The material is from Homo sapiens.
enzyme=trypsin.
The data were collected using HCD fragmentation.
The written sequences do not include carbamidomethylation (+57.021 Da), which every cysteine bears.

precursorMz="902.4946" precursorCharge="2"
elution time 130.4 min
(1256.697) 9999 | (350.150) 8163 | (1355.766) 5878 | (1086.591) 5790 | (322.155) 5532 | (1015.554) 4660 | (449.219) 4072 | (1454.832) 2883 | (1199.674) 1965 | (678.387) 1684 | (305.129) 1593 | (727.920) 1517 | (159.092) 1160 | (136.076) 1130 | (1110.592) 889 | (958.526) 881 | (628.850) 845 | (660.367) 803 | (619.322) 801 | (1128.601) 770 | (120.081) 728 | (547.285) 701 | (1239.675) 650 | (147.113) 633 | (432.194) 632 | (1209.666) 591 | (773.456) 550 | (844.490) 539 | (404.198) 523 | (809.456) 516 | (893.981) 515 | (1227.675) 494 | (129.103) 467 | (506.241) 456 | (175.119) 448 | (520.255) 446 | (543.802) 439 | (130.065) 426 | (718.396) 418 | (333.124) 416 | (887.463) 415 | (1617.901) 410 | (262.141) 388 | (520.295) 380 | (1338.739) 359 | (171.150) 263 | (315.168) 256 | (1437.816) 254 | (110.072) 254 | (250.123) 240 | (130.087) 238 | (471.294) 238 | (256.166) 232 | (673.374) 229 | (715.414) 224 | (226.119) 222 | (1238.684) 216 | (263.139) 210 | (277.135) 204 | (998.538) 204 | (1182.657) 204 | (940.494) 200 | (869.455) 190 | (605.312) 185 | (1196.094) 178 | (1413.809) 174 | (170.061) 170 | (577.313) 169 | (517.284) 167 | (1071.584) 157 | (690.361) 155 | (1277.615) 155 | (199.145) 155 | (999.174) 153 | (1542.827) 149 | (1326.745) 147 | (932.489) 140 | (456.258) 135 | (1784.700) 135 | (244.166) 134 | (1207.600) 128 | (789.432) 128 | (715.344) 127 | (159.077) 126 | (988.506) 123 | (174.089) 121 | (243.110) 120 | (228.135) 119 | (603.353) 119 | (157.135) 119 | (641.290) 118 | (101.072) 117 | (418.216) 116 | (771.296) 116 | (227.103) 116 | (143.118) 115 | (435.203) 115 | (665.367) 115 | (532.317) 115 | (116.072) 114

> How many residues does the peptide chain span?
A total of 16 residues.

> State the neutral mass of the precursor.
Neutral mass = 2 × (m/z − 1.00728) = 1802.975 Da.

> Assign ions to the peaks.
{"129.103": "y(1)-H2O", "130.087": "y(1)-NH3", "136.076": "imm(Y)", "147.113": "y(1)", "159.092": "imm(W)", "171.150": "int(VV-CO)", "199.145": "int(VV)", "243.110": "int(AGN)", "256.166": "int(VVG)", "262.141": "y(2)", "263.139": "int(YV)", "322.155": "a(2)", "350.150": "b(2)", "449.219": "b(3)", "543.802": "y(10)++", "547.285": "y(4)", "577.313": "a(5)", "605.312": "b(5)", "628.850": "y(12)++", "660.367": "y(5)", "678.387": "y(13)++", "718.396": "b(6)", "727.920": "y(14)++", "773.456": "y(6)", "789.432": "b(7)", "809.456": "y(15)++", "844.490": "y(7)", "893.981": "prec-NH3++", "958.526": "y(8)", "998.538": "y(9)-NH3", "1015.554": "y(9)", "1086.591": "y(10)", "1182.657": "y(11)-NH3", "1199.674": "y(11)", "1238.684": "y(12)-H2O", "1256.697": "y(12)", "1338.739": "y(13)-NH3", "1355.766": "y(13)", "1413.809": "b(13)", "1437.816": "y(14)-NH3", "1454.832": "y(14)", "1617.901": "y(15)"}

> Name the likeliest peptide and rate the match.
WYVVGLAGNAILREDK (confident)

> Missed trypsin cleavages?
1 found, after R13.

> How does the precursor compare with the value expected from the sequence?
Calculated m/z 902.4912 implies an error of +3.7 ppm.

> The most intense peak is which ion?
Identity of m/z 1256.697: y(12) - the last 12 residues (GLAGNAILREDK), charge 1+.

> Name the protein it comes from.
Neutrophil gelatinase-associated lipocalin (LCN2, P80188), residues 51 to 66.